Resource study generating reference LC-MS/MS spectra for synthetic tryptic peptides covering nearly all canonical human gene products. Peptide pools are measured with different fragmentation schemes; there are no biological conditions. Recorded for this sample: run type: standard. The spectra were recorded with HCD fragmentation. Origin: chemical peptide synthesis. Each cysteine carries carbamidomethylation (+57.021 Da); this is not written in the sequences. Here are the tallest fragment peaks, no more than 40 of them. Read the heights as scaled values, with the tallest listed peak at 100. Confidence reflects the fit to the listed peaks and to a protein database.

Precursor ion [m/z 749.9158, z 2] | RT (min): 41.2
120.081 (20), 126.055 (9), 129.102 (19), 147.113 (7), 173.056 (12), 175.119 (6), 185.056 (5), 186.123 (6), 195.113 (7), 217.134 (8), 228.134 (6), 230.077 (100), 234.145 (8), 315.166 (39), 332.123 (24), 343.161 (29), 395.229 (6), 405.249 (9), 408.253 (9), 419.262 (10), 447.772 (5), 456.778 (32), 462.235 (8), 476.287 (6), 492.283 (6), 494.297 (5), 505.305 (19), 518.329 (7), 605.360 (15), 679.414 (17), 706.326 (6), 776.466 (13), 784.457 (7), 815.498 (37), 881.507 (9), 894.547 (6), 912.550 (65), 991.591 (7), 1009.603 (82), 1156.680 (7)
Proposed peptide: DGGLFPPPLSVGKSK
Estimated probability: 99%
Modified residues: none; Mass error: -1.4 ppm; Observed mass: 1497.817 Da
Matched peaks:
ion	m/z
b(3)	230.077
y(10)	1009.603
y(9)	912.550
a(4)	315.166
y(8)	815.498
y(9)²⁺	456.778
b(4)	343.161
Imm-F	120.081
y(1)-H2O	129.102
y(10)²⁺	505.305
y(6)	605.360
b(2)	173.056
y(4)	419.262
y(8)²⁺	408.253
PPPL internal	405.249
y(2)	234.145
y(10)-H2O	991.591
y(5)	518.329
PP internal	195.113
y(1)	147.113
y(11)	1156.680
GGL internal	228.134
y(9)-H2O	894.547
GK internal	186.123
PPLS internal	395.229
PPPLS internal	492.283
y(9)-H2O²⁺	447.772
PPLSV internal	494.297